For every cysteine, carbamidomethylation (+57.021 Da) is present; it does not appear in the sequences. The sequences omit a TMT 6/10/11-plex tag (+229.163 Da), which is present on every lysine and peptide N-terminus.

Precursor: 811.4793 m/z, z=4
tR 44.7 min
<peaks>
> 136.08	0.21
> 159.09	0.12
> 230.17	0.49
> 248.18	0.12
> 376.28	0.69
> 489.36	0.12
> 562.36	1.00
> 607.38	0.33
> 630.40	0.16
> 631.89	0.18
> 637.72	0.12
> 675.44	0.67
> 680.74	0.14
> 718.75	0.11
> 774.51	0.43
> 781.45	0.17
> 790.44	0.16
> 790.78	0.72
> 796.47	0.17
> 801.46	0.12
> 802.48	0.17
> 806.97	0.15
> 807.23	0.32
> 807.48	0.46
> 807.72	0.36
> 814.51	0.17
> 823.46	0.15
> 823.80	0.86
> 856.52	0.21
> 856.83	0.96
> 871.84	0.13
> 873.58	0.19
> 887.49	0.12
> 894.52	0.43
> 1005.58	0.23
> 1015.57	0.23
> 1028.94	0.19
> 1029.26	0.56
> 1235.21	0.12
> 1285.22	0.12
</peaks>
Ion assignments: 376.28 y1; 562.36 y2; 675.44 y3; 774.51 y4; 873.58 y5; 1015.57 y13++; 796.47 y14+++; 871.84 y16+++; 630.40 b4; 607.38 b7++; 637.72 b11+++; 680.74 b12+++; 718.75 b13+++; 790.78 b15+++; 823.80 b16+++; 856.83 b17+++; 894.52 b18+++; 806.97 precursor-H2O++++; 807.23 precursor-NH3++++; 159.09 imm(W); 230.17 intact tag; 807.48 precursor-NH3++++ isotope; 807.72 precursor-NH3++++ 2nd isotope
Suggested sequence: SLSLPEKPNKEENSEVVIWK (confidence 0.99)
PTMs: only the fixed ones
Chemical formula: C136[13C]16H248N30[15N]4O42
Theoretical neutral mass: 3241.8734 Da
Explained intensity: 75%
Cleavages seen: 11 of 19
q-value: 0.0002
Protein match: Sulfhydryl oxidase (Qsox2, D3ZP13)
Location: 340-359
Species: Rattus norvegicus

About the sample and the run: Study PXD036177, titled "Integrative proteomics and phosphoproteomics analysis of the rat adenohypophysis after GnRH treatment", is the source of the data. The sample material stems from Rattus norvegicus. The sample: material: adenohypophysis; multiplexed conditions: negative control and GnRH (gonadorelin) treated. Digested with trypsin. The mass spectrometer used was Q Exactive HF, with HCD as the fragmentation method.